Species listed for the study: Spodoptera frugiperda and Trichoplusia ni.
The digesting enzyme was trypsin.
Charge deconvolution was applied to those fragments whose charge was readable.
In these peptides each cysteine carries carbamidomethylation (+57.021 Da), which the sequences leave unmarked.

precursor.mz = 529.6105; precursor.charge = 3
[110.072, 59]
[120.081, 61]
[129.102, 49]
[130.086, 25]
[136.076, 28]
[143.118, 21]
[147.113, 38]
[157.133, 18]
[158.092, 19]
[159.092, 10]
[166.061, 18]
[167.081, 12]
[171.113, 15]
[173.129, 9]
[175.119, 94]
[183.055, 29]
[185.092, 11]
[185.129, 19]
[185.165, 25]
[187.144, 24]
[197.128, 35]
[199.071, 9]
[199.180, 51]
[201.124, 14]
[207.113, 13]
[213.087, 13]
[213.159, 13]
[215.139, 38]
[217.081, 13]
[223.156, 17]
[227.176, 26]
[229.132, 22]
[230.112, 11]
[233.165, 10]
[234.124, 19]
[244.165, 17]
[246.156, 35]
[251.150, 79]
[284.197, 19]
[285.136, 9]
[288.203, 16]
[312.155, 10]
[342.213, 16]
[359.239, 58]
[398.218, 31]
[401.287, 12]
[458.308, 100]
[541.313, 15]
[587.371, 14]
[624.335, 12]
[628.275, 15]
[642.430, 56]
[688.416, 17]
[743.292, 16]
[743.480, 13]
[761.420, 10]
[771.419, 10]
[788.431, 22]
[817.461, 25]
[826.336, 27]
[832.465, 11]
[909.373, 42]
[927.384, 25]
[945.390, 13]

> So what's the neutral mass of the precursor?
1585.810 Da, obtained as 3 × (m/z − 1.00728).

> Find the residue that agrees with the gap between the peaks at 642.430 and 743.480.
It works out to 101.050, which fits threonine (T) (residue mass 101.048).

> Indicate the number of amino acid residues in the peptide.
It contains 14 residues.

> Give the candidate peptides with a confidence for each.
LHFDDDTTLAVLAR
How sure: confident, 99%

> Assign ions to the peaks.
110.072 → immonium H
120.081 → immonium F
143.118 → AV-CO internal
157.133 → LA-CO internal
158.092 → y1-NH3
171.113 → AV internal
175.119 → y1
185.129 → LA internal
185.165 → VL-CO internal
187.144 → TL-CO internal
197.128 → TL-H2O internal
199.071 → DT-H2O internal
213.159 → VL internal
215.139 → TL internal
217.081 → DT internal
223.156 → a2
229.132 → y2-NH3
246.156 → y2
251.150 → b2
284.197 → LAV internal
285.136 → HF internal
342.213 → y3-NH3
359.239 → y3
398.218 → b3
458.308 → y4
628.275 → b5
642.430 → y6
743.292 → b6
743.480 → y7
826.336 → b7-H2O
927.384 → b8-H2O
945.390 → b8

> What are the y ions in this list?
y1, y2, y3, y4, y6 and y7.

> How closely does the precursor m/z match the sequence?
The expected m/z is 529.6106, making the error -0.2 ppm.

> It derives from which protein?
Protein kinase C-binding protein 1 isoform X1 (LOC118262204, A0A9R0EWL2, Spodoptera frugiperda), residues 1154 to 1167; the same sequence is also encoded elsewhere (other genes: 1).

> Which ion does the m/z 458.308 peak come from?
Ion y4 is the peak at m/z 458.308: the last 4 residues (VLAR), charge 1+.